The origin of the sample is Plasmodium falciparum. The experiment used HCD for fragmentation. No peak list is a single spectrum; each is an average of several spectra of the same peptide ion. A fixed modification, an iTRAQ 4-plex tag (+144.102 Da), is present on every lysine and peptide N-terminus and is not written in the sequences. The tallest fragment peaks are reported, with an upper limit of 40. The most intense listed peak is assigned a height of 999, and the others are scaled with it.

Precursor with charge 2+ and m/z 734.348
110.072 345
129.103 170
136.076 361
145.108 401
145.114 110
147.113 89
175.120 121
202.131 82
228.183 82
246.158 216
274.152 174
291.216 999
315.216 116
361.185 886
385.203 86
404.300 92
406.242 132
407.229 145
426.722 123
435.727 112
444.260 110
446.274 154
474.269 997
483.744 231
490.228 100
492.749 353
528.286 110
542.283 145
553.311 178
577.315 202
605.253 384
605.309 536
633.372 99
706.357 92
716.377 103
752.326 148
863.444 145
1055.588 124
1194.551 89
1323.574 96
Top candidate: ESEDFYFDK
Confidence in the match: firm, 99%
Elemental formula: C62[13C]6H94N12[15N]2O22
Peak labels: 291.216 [y1], 361.185 [b2], 145.108 [intact tag], 605.253 [b4], 136.076 [imm Y], 246.158 [a1], 553.311 [y3], 274.152 [b1], 752.326 [b5], 863.444 [y5], 406.242 [y2], 716.377 [y4], 490.228 [b3], 1194.551 [y8]